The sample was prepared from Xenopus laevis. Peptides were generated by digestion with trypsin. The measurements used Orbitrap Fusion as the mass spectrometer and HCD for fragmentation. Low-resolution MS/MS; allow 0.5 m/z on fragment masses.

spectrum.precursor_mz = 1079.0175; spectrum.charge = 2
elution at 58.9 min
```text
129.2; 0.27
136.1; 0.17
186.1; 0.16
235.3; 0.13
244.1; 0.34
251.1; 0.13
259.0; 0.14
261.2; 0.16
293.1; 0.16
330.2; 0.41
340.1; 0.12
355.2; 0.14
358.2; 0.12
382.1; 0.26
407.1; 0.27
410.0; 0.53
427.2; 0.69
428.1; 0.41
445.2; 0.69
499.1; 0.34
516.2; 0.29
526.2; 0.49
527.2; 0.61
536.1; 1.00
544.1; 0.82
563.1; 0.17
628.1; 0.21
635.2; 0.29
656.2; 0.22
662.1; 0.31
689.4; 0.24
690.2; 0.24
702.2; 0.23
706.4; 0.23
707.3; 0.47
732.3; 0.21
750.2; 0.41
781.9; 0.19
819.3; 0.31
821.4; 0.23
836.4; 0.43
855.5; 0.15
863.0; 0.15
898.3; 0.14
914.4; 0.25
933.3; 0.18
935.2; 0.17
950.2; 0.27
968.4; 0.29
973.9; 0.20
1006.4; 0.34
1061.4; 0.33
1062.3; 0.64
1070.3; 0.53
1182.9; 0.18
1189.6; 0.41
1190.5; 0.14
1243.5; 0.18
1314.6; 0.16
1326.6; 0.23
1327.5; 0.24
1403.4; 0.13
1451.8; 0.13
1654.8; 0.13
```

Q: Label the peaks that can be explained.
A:
mz,ion
1070.3,precursor-H2O(2+)
1189.6,y11
968.4,b9
129.2,y1-H2O
914.4,y9
689.4,y7-NH3
706.4,y7
1326.6,y12
1243.5,b11
136.1,imm. Y
261.2,y2
1314.6,b12
1190.5,y11 13C
1654.8,y15
1451.8,b13
340.1,b4

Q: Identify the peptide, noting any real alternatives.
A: PGGQYTNLHFQAHSMGLGNK
Reliability: 0.99

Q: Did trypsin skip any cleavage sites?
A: Missed cleavages: none.

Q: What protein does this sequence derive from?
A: Pyruvate carboxylase (LOC108715122, A0A1L8GCZ4), residues 867 to 886; it is shared, with other genes numbering 1.

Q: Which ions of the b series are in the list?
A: b4, b9, b11, b12 and b13.

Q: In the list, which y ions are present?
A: y2, y7, y9, y11, y12 and y15.